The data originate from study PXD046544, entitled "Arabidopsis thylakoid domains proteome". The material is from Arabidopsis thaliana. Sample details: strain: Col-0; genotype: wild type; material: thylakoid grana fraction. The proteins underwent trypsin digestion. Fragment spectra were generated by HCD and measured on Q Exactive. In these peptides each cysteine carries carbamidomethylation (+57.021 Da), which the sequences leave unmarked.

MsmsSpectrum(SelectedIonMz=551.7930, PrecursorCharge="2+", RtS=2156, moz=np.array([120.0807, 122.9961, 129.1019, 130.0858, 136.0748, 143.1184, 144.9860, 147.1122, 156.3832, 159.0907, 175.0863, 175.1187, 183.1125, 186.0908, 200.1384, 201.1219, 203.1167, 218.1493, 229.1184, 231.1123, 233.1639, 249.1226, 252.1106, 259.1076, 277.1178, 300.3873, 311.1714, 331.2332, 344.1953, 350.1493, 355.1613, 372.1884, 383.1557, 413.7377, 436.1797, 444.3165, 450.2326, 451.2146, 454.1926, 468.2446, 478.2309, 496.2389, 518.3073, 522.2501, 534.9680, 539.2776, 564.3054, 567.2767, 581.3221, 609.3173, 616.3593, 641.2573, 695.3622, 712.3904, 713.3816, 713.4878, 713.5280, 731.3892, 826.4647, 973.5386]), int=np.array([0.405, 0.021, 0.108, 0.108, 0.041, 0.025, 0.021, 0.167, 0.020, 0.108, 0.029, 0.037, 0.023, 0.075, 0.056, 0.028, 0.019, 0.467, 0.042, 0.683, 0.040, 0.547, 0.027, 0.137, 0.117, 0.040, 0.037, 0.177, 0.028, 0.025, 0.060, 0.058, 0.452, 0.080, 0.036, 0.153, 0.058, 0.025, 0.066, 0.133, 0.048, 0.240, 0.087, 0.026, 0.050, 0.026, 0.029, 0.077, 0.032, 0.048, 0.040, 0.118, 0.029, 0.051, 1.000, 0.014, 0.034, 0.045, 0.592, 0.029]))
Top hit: EFLN[-17.0265]GDLIAK, probability 75%; else none of these, probability 25%
Annotation: 120.0807 is Imm-F, 129.1019 is y1-H2O, 130.0858 is y1-NH3, 147.1122 is y1, 200.1384 is y2-H2O, 201.1219 is y2-NH3, 218.1493 is y2, 229.1184 is int(DL), 249.1226 is a2, 259.1076 is b2-H2O, 277.1178 is b2, 331.2332 is y3, 372.1884 is b3-H2O, 383.1557 is int(LN[-17.0265]GD), 413.7377 is y8²⁺, 444.3165 is y4, 616.3593 is y6, 641.2573 is b6-H2O, 713.3816 is y7, 826.4647 is y8, 973.5386 is y9